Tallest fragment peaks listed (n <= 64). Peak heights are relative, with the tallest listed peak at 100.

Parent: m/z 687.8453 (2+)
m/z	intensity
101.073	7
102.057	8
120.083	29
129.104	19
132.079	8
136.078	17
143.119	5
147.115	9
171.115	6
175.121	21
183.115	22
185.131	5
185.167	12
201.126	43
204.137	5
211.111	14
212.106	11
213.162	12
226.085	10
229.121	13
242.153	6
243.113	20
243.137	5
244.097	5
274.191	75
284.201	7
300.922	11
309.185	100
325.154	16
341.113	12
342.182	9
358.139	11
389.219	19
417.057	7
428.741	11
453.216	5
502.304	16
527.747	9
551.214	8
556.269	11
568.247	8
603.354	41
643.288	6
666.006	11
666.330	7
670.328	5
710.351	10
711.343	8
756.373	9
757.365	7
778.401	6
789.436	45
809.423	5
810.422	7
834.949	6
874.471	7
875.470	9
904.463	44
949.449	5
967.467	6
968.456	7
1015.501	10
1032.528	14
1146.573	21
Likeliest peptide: EVNQDWTLDVR
Reliability: very high
Calculated mass: 1373.6575 Da
Error: +13.5 ppm
Intensity explained: 50%
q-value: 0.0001
Measured neutral mass: 1373.676 Da
Stretches of unproven order: E1-V2
Peak labels: Q immonium = 101.073; a1 = 102.057; y1 = 175.121; a2 = 201.126; b2-18 = 211.111; b2 = 229.121; internal NQ = 243.113; internal QD = 244.097; y2 = 274.191; b3-18 = 325.154; internal VNQ = 342.182; internal NQD = 358.139; y3 = 389.219; b4-18 = 453.216; y4 = 502.304; b5-18 = 568.247; y5 = 603.354; y6 = 789.436; y7 = 904.463; b8-18 = 968.456; y8-17 = 1015.501; y8 = 1032.528; y9 = 1146.573

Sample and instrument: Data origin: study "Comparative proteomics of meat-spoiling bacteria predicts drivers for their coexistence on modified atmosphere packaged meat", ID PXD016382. Cells lysed in 8 M urea by bead beating, reduced (DTT), alkylated (chloroacetamide), trypsin digested, desalted; nanoLC C18 50 min gradient on Q Exactive HF-X, DDA, HCD, positive mode, label-free quantification. Protein cleavage by trypsin. Fragment spectra were generated by HCD and measured on Q Exactive HF-X.